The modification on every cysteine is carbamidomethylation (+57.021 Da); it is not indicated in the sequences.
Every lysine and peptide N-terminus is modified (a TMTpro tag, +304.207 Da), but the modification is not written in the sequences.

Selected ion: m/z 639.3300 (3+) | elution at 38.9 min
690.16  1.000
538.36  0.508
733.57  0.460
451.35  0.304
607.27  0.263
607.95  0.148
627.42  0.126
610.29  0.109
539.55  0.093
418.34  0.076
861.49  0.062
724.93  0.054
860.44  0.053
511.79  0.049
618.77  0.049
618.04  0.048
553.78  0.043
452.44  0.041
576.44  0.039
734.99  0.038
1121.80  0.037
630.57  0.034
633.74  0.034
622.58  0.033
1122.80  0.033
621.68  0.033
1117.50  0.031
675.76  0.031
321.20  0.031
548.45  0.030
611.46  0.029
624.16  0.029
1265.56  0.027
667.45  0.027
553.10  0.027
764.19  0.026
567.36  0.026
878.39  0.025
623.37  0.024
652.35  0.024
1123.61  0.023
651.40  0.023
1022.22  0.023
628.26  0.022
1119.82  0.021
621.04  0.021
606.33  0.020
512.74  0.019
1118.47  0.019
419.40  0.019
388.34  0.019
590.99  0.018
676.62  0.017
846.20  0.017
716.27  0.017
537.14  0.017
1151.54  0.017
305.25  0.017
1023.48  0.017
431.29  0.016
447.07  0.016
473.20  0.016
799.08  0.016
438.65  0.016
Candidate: DGASEEET[+27.9949]NLSK, 85%
PTMs: formylation on T8
Chemical formula: C67[13C]14H132N16[15N]4O32
Calculated mass: 1914.9668 Da
Precursor mass error: +0.7 ppm
Explained intensity: 62%
Cleavages seen: 6 of 11
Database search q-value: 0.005
From protein: Carboxylesterase 1D (Ces1d, Q8VCT4)
Residues: 481-492
Order not shown by the fragments: D1-A3, S4-E7
Peak labels: b10(2+) 690.16 | y2 538.36 | b11(2+) 733.57 | y1 451.35 | a4 607.27 | y2 iso1 539.55 | b7(2+) 511.79 | y1 iso1 452.44 | b8(2+) 576.44 | b3 548.45 | b9 1265.56 | y3 651.40 | b8 1151.54

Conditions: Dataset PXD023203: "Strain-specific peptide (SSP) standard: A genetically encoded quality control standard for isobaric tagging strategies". This one is from Mus musculus. Experimental condition: material: liver; mixed channels: liver from 8 mouse strains (129S1/SvImJ, A/J, C57BL/6J, CAST/EiJ, NOD/ShiLtJ, NZO/HlLtJ, PWK/PhJ, WSB/EiJ). Protease: trypsin. Spectra were acquired by CID fragmentation; the instrument was Orbitrap Eclipse. The fragment scans are low resolution (about ±0.5 m/z).